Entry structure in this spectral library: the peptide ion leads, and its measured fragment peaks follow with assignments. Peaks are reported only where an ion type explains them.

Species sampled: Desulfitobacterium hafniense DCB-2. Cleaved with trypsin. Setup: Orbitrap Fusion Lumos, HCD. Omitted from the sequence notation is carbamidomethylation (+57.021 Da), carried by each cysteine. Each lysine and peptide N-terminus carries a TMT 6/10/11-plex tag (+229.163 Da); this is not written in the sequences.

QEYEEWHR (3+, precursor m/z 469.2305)
• mz 102.055 intensity 35 annotation imm E
• mz 110.072 intensity 34 annotation imm H
• mz 136.076 intensity 100 annotation imm Y
• mz 156.593 intensity 7 annotation y2^2
• mz 158.093 intensity 9 annotation y1-NH3
• mz 159.092 intensity 35 annotation imm W
• mz 175.120 intensity 69 annotation y1
• mz 230.171 intensity 43 annotation intact tag
• mz 295.152 intensity 7 annotation y2-NH3
• mz 312.179 intensity 28 annotation y2
• mz 324.147 intensity 5 annotation internal-WH
• mz 330.236 intensity 13 annotation a1
• mz 358.231 intensity 49 annotation b1
• mz 459.279 intensity 31 annotation a2
• mz 481.233 intensity 8 annotation y3-NH3
• mz 487.274 intensity 99 annotation b2
• mz 498.259 intensity 35 annotation y3
• mz 622.342 intensity 11 annotation a3
• mz 627.303 intensity 27 annotation y4
• mz 650.338 intensity 31 annotation b3
• mz 738.336 intensity 8 annotation y5-H2O
• mz 751.386 intensity 7 annotation a4
• mz 756.346 intensity 14 annotation y5
• mz 779.382 intensity 14 annotation b4
Certainty: high, 99%

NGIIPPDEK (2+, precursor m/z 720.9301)
• mz 230.171 intensity 48 annotation intact tag
• mz 310.141 intensity 4 annotation internal-PPD
• mz 316.219 intensity 6 annotation a1
• mz 344.215 intensity 13 annotation b1
• mz 359.204 intensity 3 annotation y4^2
• mz 373.242 intensity 5 annotation a2
• mz 376.277 intensity 16 annotation y1
• mz 401.236 intensity 48 annotation b2
• mz 407.731 intensity 6 annotation y5^2
• mz 439.184 intensity 4 annotation internal-PPDE
• mz 486.326 intensity 43 annotation a3
• mz 497.295 intensity 3 annotation b3-NH3
• mz 505.320 intensity 33 annotation y2
• mz 514.321 intensity 83 annotation b3
• mz 599.410 intensity 10 annotation a4
• mz 620.348 intensity 9 annotation y3
• mz 627.405 intensity 39 annotation b4
• mz 712.416 intensity 3 annotation prec-NH3^2
• mz 717.401 intensity 27 annotation y4
• mz 814.453 intensity 100 annotation y5
• mz 927.537 intensity 8 annotation y6
• mz 936.538 intensity 4 annotation b7
Certainty: high, 99%